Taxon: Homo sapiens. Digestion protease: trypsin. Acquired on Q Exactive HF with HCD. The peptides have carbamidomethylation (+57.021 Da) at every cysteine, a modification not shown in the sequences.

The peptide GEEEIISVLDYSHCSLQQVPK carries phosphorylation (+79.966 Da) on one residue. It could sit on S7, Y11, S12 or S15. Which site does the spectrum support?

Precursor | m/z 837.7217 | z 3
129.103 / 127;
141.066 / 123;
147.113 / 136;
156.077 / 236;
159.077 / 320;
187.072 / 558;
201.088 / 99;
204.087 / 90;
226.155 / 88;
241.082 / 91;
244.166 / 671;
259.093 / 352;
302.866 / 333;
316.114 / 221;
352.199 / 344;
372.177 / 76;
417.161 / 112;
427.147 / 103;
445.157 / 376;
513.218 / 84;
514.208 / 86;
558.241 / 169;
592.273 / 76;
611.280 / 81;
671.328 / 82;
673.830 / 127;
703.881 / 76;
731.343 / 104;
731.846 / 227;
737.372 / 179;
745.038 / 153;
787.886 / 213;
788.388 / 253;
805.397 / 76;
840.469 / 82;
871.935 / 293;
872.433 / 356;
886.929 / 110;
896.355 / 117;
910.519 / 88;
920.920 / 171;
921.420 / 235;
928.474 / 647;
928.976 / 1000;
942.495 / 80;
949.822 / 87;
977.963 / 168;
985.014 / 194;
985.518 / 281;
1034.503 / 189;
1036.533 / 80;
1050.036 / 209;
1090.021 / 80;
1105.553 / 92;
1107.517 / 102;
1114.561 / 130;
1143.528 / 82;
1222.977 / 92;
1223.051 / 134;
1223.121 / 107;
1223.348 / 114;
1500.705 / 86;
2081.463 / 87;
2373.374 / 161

The peptide is GEEEIIS[+79.9663]VLDYSHCSLQQVPK; the site is S7. S7 accounts for y11^2+ at 673.830, y12^2+ at 731.343 and y13^2+ at 787.886, which Y11 cannot do. Placement on S7 fits y11^2+ at 673.830, y12^2+ at 731.343 and y13^2+ at 787.886; placement on S12 does not. With the modification on S7 there is a fit to y11^2+ at 673.830, y12^2+ at 731.343 and y13^2+ at 787.886; with it on S15 there is not.

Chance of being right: 0.98
Marked peaks: 928.976 = y16-H3PO4^2+ isotope, 244.166 = y2, 928.474 = y16-H3PO4^2+, 187.072 = b2, 445.157 = b4, 872.433 = y15-H3PO4^2+ isotope, 159.077 = a2, 871.935 = y15-H3PO4^2+, 985.518 = y17-H3PO4^2+ isotope, 788.388 = y13^2+ isotope, 921.420 = y15^2+ isotope, 316.114 = b3, 787.886 = y13^2+, 985.014 = y17-H3PO4^2+, 920.920 = y15^2+, 558.241 = b5, 147.113 = y1, 129.103 = y1-H2O, 673.830 = y11^2+, 417.161 = a4, 731.343 = y12^2+, 427.147 = b4-H2O, 226.155 = y2-H2O, 671.328 = b6, 1090.021 = y18-NH3^2+, 372.177 = int. EEI